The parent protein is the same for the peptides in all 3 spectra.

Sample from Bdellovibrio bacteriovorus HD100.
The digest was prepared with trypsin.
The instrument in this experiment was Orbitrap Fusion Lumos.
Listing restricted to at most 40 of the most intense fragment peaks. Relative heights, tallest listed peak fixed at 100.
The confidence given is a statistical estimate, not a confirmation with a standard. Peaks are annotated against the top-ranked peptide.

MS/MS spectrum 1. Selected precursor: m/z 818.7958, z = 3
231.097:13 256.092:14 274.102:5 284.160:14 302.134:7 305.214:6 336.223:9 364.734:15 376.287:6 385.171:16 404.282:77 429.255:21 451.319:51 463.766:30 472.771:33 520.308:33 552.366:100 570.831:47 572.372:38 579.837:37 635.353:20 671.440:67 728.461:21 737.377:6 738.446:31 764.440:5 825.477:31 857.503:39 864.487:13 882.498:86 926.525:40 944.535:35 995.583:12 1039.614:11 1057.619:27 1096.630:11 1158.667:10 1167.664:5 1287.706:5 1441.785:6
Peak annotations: 231.097 int TE, 256.092 int GES-H2O, 274.102 int GES, 302.134 int TEA, 305.214 cleaved tag, 376.287 a1, 404.282 b1, 451.319 y1, 552.366 y2, 572.372 b3, 671.440 b4, 728.461 b5, 738.446 y3, 825.477 y4, 857.503 b6, 864.487 y5-H2O, 882.498 y5, 926.525 b7-H2O, 944.535 b7, 995.583 y6, 1039.614 b8-H2O, 1057.619 b8, 1096.630 y7, 1158.667 b9, 1167.664 y8, 1287.706 b10, 1441.785 b12-H2O
Potential peptides:
#1 (tmtpro)-VPAVGESITEATIGSWTK(tmtpro): confident, 99%

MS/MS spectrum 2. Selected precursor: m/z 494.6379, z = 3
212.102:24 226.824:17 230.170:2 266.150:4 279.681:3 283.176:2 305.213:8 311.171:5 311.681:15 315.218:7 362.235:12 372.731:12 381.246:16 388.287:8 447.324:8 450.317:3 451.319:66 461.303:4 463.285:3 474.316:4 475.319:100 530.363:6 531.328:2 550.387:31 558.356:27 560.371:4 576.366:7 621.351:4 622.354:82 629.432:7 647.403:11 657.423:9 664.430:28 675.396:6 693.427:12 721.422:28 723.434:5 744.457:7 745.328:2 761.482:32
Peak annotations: 212.102 int PN, 305.213 cleaved tag, 311.171 int VPN, 362.235 b1, 372.731 y4-NH3++, 381.246 y4++, 447.324 a2, 451.319 y1, 475.319 b2, 550.387 y2, 558.356 b3-CH4SO, 622.354 b3, 647.403 y3-NH3, 657.423 b4-CH4SO, 664.430 y3, 693.427 a4, 721.422 b4, 744.457 y4-NH3, 761.482 y4
Potential peptides:
#1 (tmtpro)-GLM(ox)VPNVK(tmtpro): confident, 99%

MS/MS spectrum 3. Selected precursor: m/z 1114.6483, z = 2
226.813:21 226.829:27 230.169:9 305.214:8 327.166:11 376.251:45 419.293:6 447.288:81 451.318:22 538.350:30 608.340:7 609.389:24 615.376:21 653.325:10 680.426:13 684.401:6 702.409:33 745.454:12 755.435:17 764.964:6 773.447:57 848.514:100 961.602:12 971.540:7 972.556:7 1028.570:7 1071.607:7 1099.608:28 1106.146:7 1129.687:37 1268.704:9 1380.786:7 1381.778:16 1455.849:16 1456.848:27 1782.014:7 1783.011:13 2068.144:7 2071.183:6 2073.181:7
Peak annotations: 305.214 cleaved tag, 327.166 int APAS, 376.251 b1, 419.293 a2, 447.288 b2, 451.318 y1, 538.350 y2, 609.389 y3, 615.376 b4, 680.426 y4, 684.401 b5-H2O, 702.409 b5, 745.454 a6, 755.435 b6-H2O, 773.447 b6, 848.514 y6, 961.602 y7, 971.540 b8, 1028.570 b9, 1071.607 a10, 1099.608 b10, 1106.146 p-NH3++, 1129.687 y9, 1380.786 b13, 1455.849 y13, 1456.848 y13 isotope, 1782.014 y17, 1783.011 y17 isotope
Potential peptides:
#1 (tmtpro)-AAPASAPTGAPALPAAASK(tmtpro): confident, 99%

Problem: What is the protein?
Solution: Dihydrolipoyllysine-residue succinyltransferase component of 2-oxoglutarate dehydrogenase complex (sucB, Q6MJP1).

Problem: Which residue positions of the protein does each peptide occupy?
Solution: VPAVGESITEATIGSWTK (7-24), AAPASAPTGAPALPAAASK (168-186), GLMVPNVK (292-299).

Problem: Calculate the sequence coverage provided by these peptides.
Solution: The coverage comes to 45 of 419 residues, or 11%.